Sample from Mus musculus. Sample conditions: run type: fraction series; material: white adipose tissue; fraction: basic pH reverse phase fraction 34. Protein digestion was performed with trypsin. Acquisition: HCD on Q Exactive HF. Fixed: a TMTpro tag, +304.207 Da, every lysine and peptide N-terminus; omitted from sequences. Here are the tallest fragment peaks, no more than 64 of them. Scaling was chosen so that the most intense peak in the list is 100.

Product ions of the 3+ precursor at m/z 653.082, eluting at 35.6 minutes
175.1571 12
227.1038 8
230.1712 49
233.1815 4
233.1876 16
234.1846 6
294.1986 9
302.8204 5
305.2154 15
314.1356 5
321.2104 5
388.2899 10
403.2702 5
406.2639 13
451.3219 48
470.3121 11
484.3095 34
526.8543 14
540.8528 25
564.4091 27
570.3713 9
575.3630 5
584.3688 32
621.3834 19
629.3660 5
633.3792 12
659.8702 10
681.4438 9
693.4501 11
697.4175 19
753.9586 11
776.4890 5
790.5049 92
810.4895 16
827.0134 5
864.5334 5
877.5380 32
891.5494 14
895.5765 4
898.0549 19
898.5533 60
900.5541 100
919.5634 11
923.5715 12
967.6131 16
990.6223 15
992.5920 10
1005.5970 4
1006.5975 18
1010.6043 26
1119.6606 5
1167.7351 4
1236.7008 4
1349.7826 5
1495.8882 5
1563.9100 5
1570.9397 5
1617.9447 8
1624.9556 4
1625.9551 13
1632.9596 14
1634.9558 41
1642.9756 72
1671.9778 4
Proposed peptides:
* TKELSPELK (firm, 99%)
PTMs: only the fixed ones | Chemical formula: C70[13C]21H156N14[15N]6O25 | Calculated monoisotopic mass: 1956.2077 Da | Matched intensity: 37% | Bond coverage: 8 of 8 | Neutral mass: 1956.224 Da | Stretches of unproven order: none
Labelled peaks:
175.1571 12 none
227.1038 8 none
230.1712 49 none
233.1815 4 none
233.1876 16 none
234.1846 6 none
294.1986 9 none
302.8204 5 none
305.2154 15 cleaved tag
314.1356 5 int SPE
321.2104 5 none
388.2899 10 none
403.2702 5 none
406.2639 13 b1
451.3219 48 y1
470.3121 11 none
484.3095 34 b3 2+
526.8543 14 none
540.8528 25 b4 2+
564.4091 27 y2
570.3713 9 none
575.3630 5 b5-H2O 2+
584.3688 32 b5 2+
621.3834 19 none
629.3660 5 none
633.3792 12 none
659.8702 10 none
681.4438 9 none
693.4501 11 y3
697.4175 19 b7 2+
753.9586 11 b8 2+
776.4890 5 y8 2+
790.5049 92 y4
810.4895 16 none
827.0134 5 none
864.5334 5 none
877.5380 32 y5
891.5494 14 none
895.5765 4 none
898.0549 19 none
898.5533 60 none
900.5541 100 none
919.5634 11 none
923.5715 12 none
967.6131 16 b3
990.6223 15 y6
992.5920 10 none
1005.5970 4 none
1006.5975 18 none
1010.6043 26 none
1119.6606 5 y7
1167.7351 4 b5
1236.7008 4 none
1349.7826 5 none
1495.8882 5 none
1563.9100 5 none
1570.9397 5 none
1617.9447 8 none
1624.9556 4 none
1625.9551 13 none
1632.9596 14 none
1634.9558 41 none
1642.9756 72 none
1671.9778 4 none